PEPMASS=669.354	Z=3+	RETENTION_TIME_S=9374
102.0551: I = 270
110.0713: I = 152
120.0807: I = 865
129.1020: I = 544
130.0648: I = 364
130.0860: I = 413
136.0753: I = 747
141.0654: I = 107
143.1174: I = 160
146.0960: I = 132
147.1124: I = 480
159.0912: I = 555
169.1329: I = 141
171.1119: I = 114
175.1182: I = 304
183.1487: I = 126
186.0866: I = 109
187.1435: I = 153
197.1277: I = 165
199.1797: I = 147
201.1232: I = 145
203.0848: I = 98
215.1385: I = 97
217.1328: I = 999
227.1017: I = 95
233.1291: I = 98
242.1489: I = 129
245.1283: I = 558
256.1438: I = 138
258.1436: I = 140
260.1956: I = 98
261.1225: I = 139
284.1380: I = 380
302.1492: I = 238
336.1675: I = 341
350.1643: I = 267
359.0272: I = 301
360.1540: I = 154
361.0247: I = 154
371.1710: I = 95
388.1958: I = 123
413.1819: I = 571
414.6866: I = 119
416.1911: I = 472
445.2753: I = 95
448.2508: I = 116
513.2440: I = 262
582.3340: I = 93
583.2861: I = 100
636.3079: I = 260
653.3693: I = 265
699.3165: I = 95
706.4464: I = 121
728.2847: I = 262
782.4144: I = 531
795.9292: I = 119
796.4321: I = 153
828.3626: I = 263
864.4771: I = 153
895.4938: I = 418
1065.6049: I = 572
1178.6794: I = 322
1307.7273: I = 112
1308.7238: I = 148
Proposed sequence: (+26.02)-FAGNPWELGLIEAHNALK (confidence 0.90)
Mods: an acetaldehyde adduct on the N-terminus; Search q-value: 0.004
Peak assignments: a2 217.1328; immonium F 120.0807; y10 1065.6049; internal PWE 413.1819; b2 245.1283; immonium W 159.0912; y1-H2O 129.1020; y7 782.4144; y1 147.1124; b4 416.1911; y8 895.4938; y1-NH3 130.0860; b3-H2O 284.1380; y11 1178.6794; immonium E 102.0551; y6 653.3693; b7 828.3626; b5 513.2440; b3 302.1492; internal LG-CO 143.1174; y14 2+ 13C 796.4321; immonium H 110.0713; y12 13C 1308.7238; a1 146.0960; a4 388.1958; y14 2+ 795.9292; y8 2+ 448.2508; internal LG 171.1119; y12 1307.7273; internal NA 186.0866; internal PWELG 583.2861; y2 260.1956; b6 699.3165; y4 445.2753; y5 582.3340

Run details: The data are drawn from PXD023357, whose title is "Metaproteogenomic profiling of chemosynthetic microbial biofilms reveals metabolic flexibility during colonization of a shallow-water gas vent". Sample conditions: organism: microbial mat metagenome (Epsilon- and Gammaproteobacteria); material: filamentous microbial biofilm; setting: shallow-water marine gas vent, about 3 m depth; extract: total protein, Laemmli buffer and urea, in-gel trypsin digest; method: label-free nanoLC-MS/MS, C18, Q Exactive HF, data-dependent acquisition. Proteolytic enzyme: trypsin.